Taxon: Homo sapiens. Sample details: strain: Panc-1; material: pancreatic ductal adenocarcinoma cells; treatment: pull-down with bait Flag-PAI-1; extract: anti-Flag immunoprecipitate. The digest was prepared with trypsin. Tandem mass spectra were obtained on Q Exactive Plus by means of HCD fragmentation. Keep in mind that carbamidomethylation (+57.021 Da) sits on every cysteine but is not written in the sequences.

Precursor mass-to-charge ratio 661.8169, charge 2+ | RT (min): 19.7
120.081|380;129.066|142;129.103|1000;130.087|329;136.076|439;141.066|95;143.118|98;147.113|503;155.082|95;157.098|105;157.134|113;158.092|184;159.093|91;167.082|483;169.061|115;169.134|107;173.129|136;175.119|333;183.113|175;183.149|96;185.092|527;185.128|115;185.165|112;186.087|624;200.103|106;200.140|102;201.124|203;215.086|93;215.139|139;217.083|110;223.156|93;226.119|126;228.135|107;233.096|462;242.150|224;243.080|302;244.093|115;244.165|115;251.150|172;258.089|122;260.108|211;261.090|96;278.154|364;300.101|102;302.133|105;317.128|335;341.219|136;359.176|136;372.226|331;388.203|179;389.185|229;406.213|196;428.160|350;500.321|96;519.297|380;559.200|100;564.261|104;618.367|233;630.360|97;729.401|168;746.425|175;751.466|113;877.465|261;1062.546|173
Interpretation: EMGQMQVLQMK
Assignment confidence: 99%
Molecular formula: C54H95N15O17S3
Monoisotopic mass: 1321.6192 Da
Error: -0.0 ppm
Matched intensity: 45%
Protein match: DNA repair protein RAD50 (RAD50, Q92878)
Location: 1044-1054
Taxon: Homo sapiens
Observed mass: 1321.619 Da
Stretches of unproven order: E1-M2, G3-Q4
Assignments: y1-18 = 129.103; y1-17 = 130.087; y1 = 147.113; a2 = 233.096; b2-18 = 243.080; b2 = 261.090; y2 = 278.154; b3-18 = 300.101; internal MGQ = 317.128; internal QVL = 341.219; internal MQV = 359.176; y3-18 = 388.203; y3-17 = 389.185; y3 = 406.213; b4-18 = 428.160; y4 = 519.297; b5-18 = 559.200; y5 = 618.367; y6-17 = 729.401; y6 = 746.425; y7 = 877.465; y9 = 1062.546